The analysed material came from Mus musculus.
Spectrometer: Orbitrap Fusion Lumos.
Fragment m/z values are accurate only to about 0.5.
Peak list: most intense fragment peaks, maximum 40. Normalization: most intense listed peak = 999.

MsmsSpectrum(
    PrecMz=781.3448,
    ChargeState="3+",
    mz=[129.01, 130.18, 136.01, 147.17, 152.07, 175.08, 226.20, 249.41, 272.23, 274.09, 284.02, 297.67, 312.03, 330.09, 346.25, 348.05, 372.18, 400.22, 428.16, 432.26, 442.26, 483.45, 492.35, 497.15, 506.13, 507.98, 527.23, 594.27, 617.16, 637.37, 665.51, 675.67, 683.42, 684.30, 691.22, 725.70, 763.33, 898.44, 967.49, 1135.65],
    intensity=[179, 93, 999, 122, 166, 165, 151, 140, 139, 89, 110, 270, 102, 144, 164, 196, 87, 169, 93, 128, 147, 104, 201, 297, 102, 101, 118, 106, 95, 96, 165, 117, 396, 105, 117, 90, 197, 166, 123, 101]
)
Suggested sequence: NREPPPPGS(+79.97)PPAS(+79.97)PGPQSPSTK, 75% or NREPPPPGS(+79.97)PPASPGPQS(+79.97)PSTK, 25%
Too few site-determining ions to place the modification firmly.
Protein: Ral guanine nucleotide dissociation stimulator-like 3 (Rgl3, Q3UYI5); Organism: Mus musculus
Assignments for the leading candidate: 136.01 -> b(2)(2+); 497.15 -> b(4); 297.67 -> b(5)(2+); 129.01 -> y(1)-H2O; 400.22 -> b(3); 898.44 -> y(9); 346.25 -> b(6)(2+); 249.41 -> b(4)(2+); 432.26 -> y(4); 967.49 -> y(10)-H3PO4; 147.17 -> y(1); 691.22 -> b(6); 594.27 -> b(5); 1135.65 -> y(12)-H3PO4; 617.16 -> y(12)(2+) or y(13)-H3PO4(2+); 372.18 -> a(3)